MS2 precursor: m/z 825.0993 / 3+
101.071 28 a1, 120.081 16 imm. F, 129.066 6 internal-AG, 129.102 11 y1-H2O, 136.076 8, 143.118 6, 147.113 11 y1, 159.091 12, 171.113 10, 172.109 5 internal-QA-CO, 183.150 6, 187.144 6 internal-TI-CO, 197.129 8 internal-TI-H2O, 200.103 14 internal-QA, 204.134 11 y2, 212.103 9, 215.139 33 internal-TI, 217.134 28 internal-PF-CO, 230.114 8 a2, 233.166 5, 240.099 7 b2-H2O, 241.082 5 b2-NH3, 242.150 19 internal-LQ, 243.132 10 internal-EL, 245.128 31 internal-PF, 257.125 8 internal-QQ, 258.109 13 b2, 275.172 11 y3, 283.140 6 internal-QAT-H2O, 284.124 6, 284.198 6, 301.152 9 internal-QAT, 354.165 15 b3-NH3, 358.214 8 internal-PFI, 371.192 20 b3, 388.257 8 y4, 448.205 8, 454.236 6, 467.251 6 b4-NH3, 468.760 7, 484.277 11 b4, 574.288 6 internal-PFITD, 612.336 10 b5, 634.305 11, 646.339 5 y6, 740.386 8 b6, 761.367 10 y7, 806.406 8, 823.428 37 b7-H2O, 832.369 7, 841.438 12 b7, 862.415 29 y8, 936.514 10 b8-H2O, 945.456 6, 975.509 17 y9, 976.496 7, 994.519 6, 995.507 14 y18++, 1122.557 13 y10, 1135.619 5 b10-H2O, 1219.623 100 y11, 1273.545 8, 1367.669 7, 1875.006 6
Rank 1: QELLQQTIQATPFITDEELAGK
Confidence in the match: confident, 99%
Formula: C109H177N27O38
Monoisotopic mass: 2472.2748 Da
Backbone bonds with an ion: 16 of 21
Taxon: Bacillus subtilis

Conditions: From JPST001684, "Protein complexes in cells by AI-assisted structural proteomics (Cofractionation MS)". Sample origin: Bacillus subtilis subsp. subtilis str. 168. Protease: trypsin. Instrument used: Q Exactive.